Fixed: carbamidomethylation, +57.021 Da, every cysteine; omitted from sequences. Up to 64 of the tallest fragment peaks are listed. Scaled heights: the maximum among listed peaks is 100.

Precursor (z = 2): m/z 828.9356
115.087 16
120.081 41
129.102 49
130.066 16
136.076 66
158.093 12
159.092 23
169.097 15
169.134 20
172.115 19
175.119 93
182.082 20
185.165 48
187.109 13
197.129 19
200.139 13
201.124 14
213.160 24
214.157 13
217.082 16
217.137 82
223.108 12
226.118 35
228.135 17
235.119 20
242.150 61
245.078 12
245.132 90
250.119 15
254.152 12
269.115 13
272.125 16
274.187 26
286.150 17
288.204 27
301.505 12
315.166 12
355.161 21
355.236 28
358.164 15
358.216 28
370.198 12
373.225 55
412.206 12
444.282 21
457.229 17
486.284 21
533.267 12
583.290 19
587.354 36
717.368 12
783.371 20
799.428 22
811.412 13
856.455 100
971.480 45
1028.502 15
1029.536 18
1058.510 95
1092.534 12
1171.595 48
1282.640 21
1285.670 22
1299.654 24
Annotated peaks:
  175.119 y1 +R
  587.354 y5
  799.428 y7 +PD
  856.455 y8 +G
  971.480 y9 +N[Deamidated]
  1058.510 y10 +S
  1171.595 y11 +L
  1299.654 y12 +Q
  245.132 b2 +ML
  358.216 b3 +I
  158.093 y1-NH3
  1282.640 y12-NH3
  217.137 a2
  201.124 int. LS
  214.157 int. IQ-CO
  217.082 int. DT
  242.150 int. IQ
  355.236 int. LIQ
Best hit: MLIQLSN[Deamidated]GPDTLPTR (99%)
Mods: deamidation on N7
Molecular formula: C71H121N19O24S
Backbone bonds with an ion: 9 of 14
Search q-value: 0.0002
Measured neutral mass: 1655.857 Da
Order not shown by the fragments: M1-L2, P9-D10, T11-T14

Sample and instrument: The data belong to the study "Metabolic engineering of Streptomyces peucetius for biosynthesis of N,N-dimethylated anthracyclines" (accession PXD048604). The sample was sourced from Streptomyces peucetius subsp. caesius. Cleavage enzyme: trypsin. Measured on Q Exactive HF (HCD).